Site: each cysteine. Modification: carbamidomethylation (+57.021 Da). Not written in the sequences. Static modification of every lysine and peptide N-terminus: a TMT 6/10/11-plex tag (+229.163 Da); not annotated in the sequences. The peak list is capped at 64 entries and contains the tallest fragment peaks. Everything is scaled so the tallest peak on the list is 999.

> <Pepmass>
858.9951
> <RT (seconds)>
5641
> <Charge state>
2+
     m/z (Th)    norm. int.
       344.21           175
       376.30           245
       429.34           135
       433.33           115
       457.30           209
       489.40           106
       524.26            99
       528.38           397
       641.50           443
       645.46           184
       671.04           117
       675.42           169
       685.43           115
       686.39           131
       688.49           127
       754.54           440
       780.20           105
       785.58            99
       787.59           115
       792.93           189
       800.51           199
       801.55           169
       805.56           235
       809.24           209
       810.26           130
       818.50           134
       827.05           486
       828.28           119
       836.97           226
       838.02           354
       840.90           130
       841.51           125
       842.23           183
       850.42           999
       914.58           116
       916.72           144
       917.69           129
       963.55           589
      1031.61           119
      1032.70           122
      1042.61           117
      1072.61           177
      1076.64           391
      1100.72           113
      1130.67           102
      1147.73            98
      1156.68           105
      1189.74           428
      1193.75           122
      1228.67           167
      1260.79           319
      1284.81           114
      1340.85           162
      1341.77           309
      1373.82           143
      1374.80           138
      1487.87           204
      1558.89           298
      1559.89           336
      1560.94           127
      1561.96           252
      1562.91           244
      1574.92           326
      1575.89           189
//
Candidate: NLALLCQNQGK - near certain
Elemental formula: C68[13C]8H131N19[15N]2O21S; Precursor mass error: -0.1 ppm; Cleavages seen: 10 of 10; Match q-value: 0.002; Peptide ends: one end was not made by the enzyme; Residues the ladder does not order: none
What each peak is: p-H2O 2+ (850.42); y6 (963.55); b4 (641.50); b5 (754.54); y8 (1189.74); b3 (528.38); y7 (1076.64); y9 (1260.79); b10 (1341.77); y1 (376.30); b2 (457.30); b1 (344.21); y4 (675.42); y10 (1373.82); y10 M+1 (1374.80); a2 (429.34); b7 (1042.61); b6 (914.58); y2 (433.33); b9 (1284.81); b8 (1156.68)

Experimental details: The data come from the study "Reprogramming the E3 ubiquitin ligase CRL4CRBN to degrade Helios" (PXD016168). The sample was prepared from Homo sapiens. The sample: run type: fraction series; strain: Jurkat; material: cells; health: T-cell acute lymphoblastic leukemia cell line; time: 4 hours; tmt channels: vehicle (DMSO) x3, ALV1 1 µM, ALV2 1 µM; fraction: 15. Proteins were cut into peptides with trypsin. Setup: Orbitrap Fusion Lumos, CID. Fragments were measured at unit resolution, so match them within 0.5 m/z.